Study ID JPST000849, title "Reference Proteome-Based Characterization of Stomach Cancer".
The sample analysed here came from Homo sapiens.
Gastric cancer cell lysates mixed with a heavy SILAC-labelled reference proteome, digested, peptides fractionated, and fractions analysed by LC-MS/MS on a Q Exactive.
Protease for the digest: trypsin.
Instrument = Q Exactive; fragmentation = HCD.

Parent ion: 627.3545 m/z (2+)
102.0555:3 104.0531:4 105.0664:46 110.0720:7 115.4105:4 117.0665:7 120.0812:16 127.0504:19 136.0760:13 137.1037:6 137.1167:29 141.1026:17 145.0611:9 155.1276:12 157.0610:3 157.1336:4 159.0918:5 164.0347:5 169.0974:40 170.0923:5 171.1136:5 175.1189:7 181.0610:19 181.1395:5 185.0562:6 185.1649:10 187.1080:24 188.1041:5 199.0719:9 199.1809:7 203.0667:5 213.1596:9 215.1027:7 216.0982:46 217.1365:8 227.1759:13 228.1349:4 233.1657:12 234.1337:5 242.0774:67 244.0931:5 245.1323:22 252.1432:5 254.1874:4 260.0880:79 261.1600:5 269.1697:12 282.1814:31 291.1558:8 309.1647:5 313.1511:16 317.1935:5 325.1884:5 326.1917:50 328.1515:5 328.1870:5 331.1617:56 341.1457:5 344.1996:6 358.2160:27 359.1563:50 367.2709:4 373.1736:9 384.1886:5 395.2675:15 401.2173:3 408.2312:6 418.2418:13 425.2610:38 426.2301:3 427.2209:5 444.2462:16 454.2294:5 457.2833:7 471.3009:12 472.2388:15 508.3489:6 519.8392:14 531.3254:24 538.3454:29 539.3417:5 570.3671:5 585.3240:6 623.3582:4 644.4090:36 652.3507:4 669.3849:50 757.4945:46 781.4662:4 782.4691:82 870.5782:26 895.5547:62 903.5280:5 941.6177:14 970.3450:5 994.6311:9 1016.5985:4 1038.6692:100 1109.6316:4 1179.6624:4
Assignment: GSDVIIMLVGNK(+8.01)
Conf.: 0.99
Mods: a heavy SILAC label on K12
Elemental formula: C48[13C]6H96N12[15N]2O17S
Precursor mass error: +0.3 ppm
Explained intensity: 48%
Backbone bonds with an ion: 10 of 11
Peak assignments:
  155.1276 y(1)
  269.1697 y(2)
  326.1917 y(3)
  425.2610 y(4)
  538.3454 y(5)
  669.3849 y(6)
  782.4691 y(7)
  895.5547 y(8)
  994.6311 y(9)
  145.0611 b(2)
  260.0880 b(3)
  359.1563 b(4)
  472.2388 b(5)
  585.3240 b(6)
  137.1167 y(1)-H2O
  252.1432 y(2)-NH3
  309.1647 y(3)-NH3
  408.2312 y(4)-NH3
  652.3507 y(6)-NH3
  1179.6624 y(11)-NH3
  127.0504 b(2)-H2O
  242.0774 b(3)-H2O
  341.1457 b(4)-H2O
  454.2294 b(5)-H2O
  117.0665 a(2)
  331.1617 a(4)
  444.2462 a(5)
  328.1870 internal DVI
  344.1996 internal MLV
  358.2160 internal IIM
  457.2833 internal VIIM
  471.3009 internal IIML
  104.0531 immonium M